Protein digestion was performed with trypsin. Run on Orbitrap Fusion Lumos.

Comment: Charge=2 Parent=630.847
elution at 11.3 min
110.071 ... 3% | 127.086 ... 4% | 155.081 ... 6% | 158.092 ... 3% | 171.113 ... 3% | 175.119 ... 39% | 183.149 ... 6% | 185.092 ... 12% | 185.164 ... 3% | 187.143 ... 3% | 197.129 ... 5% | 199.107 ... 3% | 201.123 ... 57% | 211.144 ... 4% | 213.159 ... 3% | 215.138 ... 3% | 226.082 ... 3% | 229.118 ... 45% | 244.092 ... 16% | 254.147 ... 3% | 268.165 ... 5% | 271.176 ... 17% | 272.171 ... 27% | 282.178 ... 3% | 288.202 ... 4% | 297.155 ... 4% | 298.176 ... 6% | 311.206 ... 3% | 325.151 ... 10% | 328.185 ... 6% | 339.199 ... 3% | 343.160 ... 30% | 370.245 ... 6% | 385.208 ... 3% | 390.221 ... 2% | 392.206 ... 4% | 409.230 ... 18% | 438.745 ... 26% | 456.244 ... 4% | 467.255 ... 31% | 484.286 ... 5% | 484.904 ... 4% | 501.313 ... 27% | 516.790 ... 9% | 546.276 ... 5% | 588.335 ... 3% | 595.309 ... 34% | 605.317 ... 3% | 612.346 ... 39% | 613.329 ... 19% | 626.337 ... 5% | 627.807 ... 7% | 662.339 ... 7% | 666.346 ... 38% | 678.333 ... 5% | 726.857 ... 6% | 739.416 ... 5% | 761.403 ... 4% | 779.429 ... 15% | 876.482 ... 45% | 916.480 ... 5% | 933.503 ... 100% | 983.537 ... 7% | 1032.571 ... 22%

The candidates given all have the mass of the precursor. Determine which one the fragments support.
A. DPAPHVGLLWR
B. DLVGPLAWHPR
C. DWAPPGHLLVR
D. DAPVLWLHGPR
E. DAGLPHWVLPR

B; DLVGPLAWHPR. b and y ion matches: 1 for A, 16 for B, 1 for C, 2 for D and 3 for E.

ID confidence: 0.99
Fragment assignments: 110.071 H immonium; 127.086 GP-CO internal; 155.081 GP internal; 158.092 y(1)-NH3; 175.119 y(1); 183.149 PL-CO internal; 185.164 LV-CO internal; 201.123 a(2); 211.144 PL internal; 213.159 LV internal; 229.118 b(2); 254.147 VGP internal; 268.165 GPL internal; 272.171 y(2); 282.178 PLA internal; 328.185 b(3); 339.199 GPLA internal; 385.208 b(4); 390.221 y(6)(2+); 392.206 y(3)-NH3; 409.230 y(3); 438.745 y(7)(2+); 467.255 y(8)(2+); 516.790 y(9)(2+); 595.309 y(4); 605.317 PLAWH internal; 666.346 y(5); 779.429 y(6); 876.482 y(7); 916.480 y(8)-NH3; 933.503 y(8); 1032.571 y(9)